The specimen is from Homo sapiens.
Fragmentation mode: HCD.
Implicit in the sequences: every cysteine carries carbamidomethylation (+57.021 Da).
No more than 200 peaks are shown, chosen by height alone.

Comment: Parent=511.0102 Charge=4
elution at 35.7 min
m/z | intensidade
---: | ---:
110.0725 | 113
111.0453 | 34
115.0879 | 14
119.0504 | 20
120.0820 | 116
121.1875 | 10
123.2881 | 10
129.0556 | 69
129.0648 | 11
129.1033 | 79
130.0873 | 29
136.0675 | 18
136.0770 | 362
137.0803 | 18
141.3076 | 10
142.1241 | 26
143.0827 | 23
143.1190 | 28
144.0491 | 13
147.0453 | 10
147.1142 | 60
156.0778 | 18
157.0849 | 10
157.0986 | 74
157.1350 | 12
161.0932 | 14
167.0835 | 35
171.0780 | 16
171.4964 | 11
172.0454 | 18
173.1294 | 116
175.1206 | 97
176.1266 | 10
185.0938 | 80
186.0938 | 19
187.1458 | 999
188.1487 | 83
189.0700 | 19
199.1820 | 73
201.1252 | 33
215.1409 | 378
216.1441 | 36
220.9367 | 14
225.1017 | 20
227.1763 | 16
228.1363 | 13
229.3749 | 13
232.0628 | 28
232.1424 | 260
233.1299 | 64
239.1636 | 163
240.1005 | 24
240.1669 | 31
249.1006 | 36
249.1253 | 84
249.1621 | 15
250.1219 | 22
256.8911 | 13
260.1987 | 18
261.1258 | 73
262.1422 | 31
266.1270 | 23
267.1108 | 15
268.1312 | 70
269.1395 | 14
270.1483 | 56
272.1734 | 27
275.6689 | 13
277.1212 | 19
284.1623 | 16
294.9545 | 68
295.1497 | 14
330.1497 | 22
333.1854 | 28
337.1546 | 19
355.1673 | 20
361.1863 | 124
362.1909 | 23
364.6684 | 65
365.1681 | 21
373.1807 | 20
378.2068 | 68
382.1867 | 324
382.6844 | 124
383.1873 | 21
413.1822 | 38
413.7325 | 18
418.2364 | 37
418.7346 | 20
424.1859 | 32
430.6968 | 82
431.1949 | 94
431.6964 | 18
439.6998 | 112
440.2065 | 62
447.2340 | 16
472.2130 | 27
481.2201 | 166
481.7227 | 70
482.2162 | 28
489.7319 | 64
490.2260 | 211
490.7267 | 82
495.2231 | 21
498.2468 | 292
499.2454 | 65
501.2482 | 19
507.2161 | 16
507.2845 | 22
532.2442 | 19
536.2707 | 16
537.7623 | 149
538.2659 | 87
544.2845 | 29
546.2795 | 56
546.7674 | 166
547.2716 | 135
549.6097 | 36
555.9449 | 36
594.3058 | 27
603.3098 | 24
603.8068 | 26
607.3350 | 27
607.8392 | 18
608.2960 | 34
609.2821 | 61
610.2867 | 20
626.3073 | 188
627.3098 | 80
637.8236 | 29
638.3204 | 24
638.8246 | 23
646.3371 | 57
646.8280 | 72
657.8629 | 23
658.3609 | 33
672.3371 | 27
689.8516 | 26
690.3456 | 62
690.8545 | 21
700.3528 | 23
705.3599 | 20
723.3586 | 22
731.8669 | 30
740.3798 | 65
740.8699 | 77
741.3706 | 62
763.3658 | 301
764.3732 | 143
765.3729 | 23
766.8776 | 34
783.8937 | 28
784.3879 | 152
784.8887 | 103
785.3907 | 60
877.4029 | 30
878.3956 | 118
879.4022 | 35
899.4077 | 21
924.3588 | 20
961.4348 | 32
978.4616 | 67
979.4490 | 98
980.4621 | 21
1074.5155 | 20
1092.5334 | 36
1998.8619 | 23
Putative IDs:
  TLYPSTSSLLTNHQHEGR | 0.99
Modifications: none | Elemental formula: C87H137N27O30 | Calculated mass: 2040.0025 Da | Precursor mass error: +4.5 ppm | Matched intensity: 58% | Backbone bonds with an ion: 15 of 17 | Protein: Signal transducing adapter molecule 1 (STAM, Q92783)
Annotated peaks: 110.0725 imm(H) | 136.0770 imm(Y) | 137.0803 imm(Y) isotope | 157.0986 int(PS-CO) | 167.0835 int(PS-H2O) | 173.1294 int(SL-CO) | 175.1206 y1 | 185.0938 int(PS) | 187.1458 a2 | 188.1487 a2 isotope | 199.1820 int(LL-CO) | 201.1252 int(SL) | 215.1409 b2 | 216.1441 b2 isotope | 227.1763 int(LL) | 232.1424 y2 | 233.1299 int(YP-CO) | 249.1006 int(HE-H2O) | 261.1258 int(YP) | 266.1270 int(HQ) | 267.1108 int(HE) | 361.1863 y3 | 362.1909 y3 isotope | 373.1807 y6-H2O++ | 378.2068 b3 | 382.1867 y6++ | 382.6844 y6++ isotope | 383.1873 y6++ 2nd isotope | 430.6968 y7-NH3++ | 481.2201 y4-NH3 | 489.7319 y8++ | 498.2468 y4 | 499.2454 y4 isotope | 537.7623 y9-NH3++ | 538.2659 y9-NH3++ isotope | 544.2845 b5-H2O | 546.2795 y9++ | 594.3058 y10-NH3++ | 608.2960 y5-H2O | 609.2821 y5-NH3 | 610.2867 y5-NH3 isotope | 626.3073 y5 | 627.3098 y5 isotope | 637.8236 y11-NH3++ | 638.3204 y11-NH3++ isotope | 638.8246 y11-NH3++ 2nd isotope | 646.3371 y11++ | 689.8516 y12++ | 731.8669 y13-NH3++ | 740.3798 y13++ | 763.3658 y6 | 764.3732 y6 isotope | 765.3729 y6 2nd isotope | 783.8937 y14++ | 877.4029 y7 | 961.4348 y8-NH3 | 978.4616 y8 | 1074.5155 y9-NH3